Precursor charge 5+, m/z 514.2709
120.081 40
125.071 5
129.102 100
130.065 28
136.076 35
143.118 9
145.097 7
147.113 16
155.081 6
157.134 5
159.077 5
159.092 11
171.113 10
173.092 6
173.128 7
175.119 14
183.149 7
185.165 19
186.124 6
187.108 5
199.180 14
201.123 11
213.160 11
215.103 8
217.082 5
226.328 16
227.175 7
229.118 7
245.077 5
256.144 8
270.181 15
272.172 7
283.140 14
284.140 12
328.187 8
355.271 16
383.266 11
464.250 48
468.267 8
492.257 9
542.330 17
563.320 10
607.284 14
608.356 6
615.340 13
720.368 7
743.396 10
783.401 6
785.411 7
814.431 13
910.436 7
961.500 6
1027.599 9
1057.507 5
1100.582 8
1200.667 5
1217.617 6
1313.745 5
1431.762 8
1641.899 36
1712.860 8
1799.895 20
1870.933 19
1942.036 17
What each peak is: y1 175.119, y4 468.267, y5 615.340, y6 743.396, y7 814.431, y8 961.500, y14 1712.860, y15 1799.895, y16 1870.933, b5-H2O 608.356, immonium F 120.081, immonium W 159.092
Top hit: KIPWTAASSELREHFAQFGHVR [90%]
PTMs: none
Precursor error: -0.5 ppm
Backbone bonds with an ion: 9 of 21
Observed mass: 2566.318 Da
Likely also present: VDLVDESGYVPGYK [z=3] - y1 147.113, b2 215.103, b3 328.187, y4 464.250, y5 563.320, y7 783.401

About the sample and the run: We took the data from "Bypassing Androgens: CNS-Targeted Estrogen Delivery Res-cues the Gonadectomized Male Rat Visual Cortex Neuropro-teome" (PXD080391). Derived from Rattus norvegicus. The enzyme used for digestion was trypsin. Data acquired on Orbitrap Exploris 480.